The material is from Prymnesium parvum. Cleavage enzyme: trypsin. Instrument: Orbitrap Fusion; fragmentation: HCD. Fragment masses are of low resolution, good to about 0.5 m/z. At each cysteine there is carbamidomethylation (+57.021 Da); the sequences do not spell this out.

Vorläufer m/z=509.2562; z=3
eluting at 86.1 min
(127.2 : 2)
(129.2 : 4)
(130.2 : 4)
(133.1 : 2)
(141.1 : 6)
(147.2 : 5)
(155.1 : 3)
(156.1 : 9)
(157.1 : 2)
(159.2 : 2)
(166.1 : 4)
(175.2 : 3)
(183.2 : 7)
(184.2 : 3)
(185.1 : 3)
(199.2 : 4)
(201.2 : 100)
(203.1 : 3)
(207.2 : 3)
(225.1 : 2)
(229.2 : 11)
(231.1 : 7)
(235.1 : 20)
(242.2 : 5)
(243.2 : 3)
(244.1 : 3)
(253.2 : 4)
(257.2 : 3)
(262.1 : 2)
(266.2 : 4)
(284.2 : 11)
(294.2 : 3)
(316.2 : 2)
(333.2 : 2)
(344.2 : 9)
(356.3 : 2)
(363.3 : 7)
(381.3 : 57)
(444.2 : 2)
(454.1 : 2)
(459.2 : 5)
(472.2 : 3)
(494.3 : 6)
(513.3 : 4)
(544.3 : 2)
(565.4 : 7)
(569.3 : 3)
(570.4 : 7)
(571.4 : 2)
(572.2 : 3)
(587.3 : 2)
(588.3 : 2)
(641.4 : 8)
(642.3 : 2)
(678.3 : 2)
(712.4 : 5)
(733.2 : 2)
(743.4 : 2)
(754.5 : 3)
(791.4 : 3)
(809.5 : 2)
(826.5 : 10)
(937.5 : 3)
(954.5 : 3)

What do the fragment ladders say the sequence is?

A precursor at m/z 509.2562 with charge 3+ means a neutral mass of 1524.747 Da.

y ions in order from the C-terminus, measured from water plus a proton (19.018):
y1 147.2: +128.2 = K/Q
y2 284.2: +137.0 = H
y3 381.3: +97.1 = P
y4 494.3: +113.0 = L/I
y5 565.4: +71.1 = A
y6 712.4: +147.0 = F
y7 826.5: +114.1 = N
y8 954.5: +128.0 = K/Q
Last y -> MH+ (whole peptide): 571.3 = an unresolved gap

b-ion series, N-terminus onward, starting at 1.007 (a proton):
b2 229.2: +228.2 = a gap, perhaps D + L/I, or E + V, or M + P, or N + N
b3 344.2: +115.0 = D
b4 459.2: +115.0 = D
b5 572.2: +113.0 = L/I

What the steps support is [gap 228.2]DDL(K/Q)NFALPH(K/Q); they leave the rest open. I and L are not distinguished.

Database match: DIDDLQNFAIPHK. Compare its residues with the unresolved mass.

The gap of 228.2 is DI, calculated 228.111.
Its calculated mass is 1524.757 Da, and the precursor gives 1524.747.

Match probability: 0.99
Assignments: y(1) (147.2); a(2) (201.2); b(2) (229.2); y(2) (284.2); b(3) (344.2); y(3)-H2O (363.3); y(3) (381.3); b(4) (459.2); y(4) (494.3); y(5) (565.4); b(5) (572.2); y(6) (712.4); y(7) (826.5); y(8)-NH3 (937.5); y(8) (954.5)